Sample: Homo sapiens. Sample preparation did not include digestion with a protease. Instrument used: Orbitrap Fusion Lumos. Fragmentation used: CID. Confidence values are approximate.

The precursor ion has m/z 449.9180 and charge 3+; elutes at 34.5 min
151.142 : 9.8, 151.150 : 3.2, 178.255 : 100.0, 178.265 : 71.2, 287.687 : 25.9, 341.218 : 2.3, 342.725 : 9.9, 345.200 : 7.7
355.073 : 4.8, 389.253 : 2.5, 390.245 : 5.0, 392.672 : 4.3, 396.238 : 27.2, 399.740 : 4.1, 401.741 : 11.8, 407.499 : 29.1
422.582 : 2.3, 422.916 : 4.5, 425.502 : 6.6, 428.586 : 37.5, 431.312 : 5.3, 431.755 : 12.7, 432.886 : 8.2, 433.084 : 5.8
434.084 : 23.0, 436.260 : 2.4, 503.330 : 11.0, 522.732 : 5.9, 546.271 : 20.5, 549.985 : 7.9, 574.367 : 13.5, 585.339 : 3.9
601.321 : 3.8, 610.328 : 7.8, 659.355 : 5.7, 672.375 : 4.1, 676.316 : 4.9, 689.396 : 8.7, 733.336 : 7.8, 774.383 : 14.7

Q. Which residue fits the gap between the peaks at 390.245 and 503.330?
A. Measured gap 113.085 versus residue mass 113.084: a match to leucine or isoleucine (L/I).

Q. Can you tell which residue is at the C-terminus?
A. Lysine, i.e. K.

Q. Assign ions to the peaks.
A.
* 287.69 = y5 2+
* 345.20 = y6 2+
* 390.25 = y3
* 401.74 = y7 2+
* 428.59 = parent-CH4SO 3+
* 503.33 = y4
* 546.27 = b4
* 574.37 = y5
* 601.32 = b10 2+
* 659.36 = b5
* 689.40 = y6
* 774.38 = b6

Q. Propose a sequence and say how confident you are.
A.
1. M(+15.99)RLELDALRSK | near certain

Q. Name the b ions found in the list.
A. b4, b5, b6 and b10.